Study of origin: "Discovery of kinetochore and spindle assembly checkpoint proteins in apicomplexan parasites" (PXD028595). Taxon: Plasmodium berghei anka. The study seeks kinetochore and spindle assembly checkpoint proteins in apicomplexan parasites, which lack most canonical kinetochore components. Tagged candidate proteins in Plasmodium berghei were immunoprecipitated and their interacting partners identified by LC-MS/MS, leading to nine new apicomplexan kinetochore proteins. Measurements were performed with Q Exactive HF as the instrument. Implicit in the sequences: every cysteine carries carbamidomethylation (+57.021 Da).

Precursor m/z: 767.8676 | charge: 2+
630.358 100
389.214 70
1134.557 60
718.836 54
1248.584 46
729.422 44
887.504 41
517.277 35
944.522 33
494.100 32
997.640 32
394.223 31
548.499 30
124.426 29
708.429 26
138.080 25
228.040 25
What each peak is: 389.21 [y3 +NQK], 517.28 [y4 +Q], 630.36 [y5 +L], 729.42 [y6 +V], 887.50 [y8 +SA], 1134.56 [y10 +SC], 1248.58 [y11 +N]
Candidates:
1) TGQNSCSAVLQNQK, very high
Mods: only the fixed ones | Molecular formula: C60H103N21O24S | Monoisotopic mass: 1533.7206 Da | Precursor mass error: +0.1 ppm | Matched intensity: 56% | Bonds covered: 7 of 13 | Stretches of unproven order: T1-Q3, S5-C6, S7-A8, N12-K14